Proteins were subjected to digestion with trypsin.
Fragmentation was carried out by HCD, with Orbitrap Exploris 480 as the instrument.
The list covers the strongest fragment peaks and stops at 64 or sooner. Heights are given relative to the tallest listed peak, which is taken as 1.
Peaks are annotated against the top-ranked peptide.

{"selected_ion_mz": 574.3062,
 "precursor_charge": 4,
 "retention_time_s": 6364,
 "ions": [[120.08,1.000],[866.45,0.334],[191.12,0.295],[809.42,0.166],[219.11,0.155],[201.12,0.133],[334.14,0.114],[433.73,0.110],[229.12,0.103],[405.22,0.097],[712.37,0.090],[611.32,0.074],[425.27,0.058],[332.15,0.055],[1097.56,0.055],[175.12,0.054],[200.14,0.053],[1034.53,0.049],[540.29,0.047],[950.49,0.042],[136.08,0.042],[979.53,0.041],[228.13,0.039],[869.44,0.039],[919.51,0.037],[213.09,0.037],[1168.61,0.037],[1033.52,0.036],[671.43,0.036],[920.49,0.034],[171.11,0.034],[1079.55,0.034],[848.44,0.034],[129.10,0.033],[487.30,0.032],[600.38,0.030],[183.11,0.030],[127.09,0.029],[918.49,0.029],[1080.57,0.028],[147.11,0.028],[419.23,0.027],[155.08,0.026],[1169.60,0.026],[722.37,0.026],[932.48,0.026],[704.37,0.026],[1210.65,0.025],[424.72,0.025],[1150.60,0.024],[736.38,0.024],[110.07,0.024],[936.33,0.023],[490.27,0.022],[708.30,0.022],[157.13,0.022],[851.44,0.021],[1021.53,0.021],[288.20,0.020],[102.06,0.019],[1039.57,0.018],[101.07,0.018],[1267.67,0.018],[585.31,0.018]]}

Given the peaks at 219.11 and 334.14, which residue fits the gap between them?
For a gap of 115.03, the match is aspartate (D), with residue mass 115.03.

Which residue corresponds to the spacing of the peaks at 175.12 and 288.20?
The separation is 113.08, consistent with leucine or isoleucine (L/I) at residue mass 113.08.

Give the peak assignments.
{"y1": 175.12, "y2": 288.20, "y3": 425.27, "y4": 540.29, "y5": 611.32, "y6": 712.37, "y7": 809.42, "y7++": 405.22, "y8": 866.45, "y8++": 433.73, "y9": 979.53, "y9++": 490.27, "b2": 219.11, "b3": 334.14, "b11": 1168.61, "y8-H2O": 848.44, "y8-H2O++": 424.72, "b11-H2O": 1150.60, "a2": 191.12, "int GP-CO": 127.09, "int GP": 155.08, "int GI": 171.11, "int DI-CO": 201.12, "int DI": 229.12, "int GITF": 419.23, "immonium E": 102.06, "immonium H": 110.07, "immonium F": 120.08}

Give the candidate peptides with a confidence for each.
FADILEAHGITFIGPTADHIR [0.99]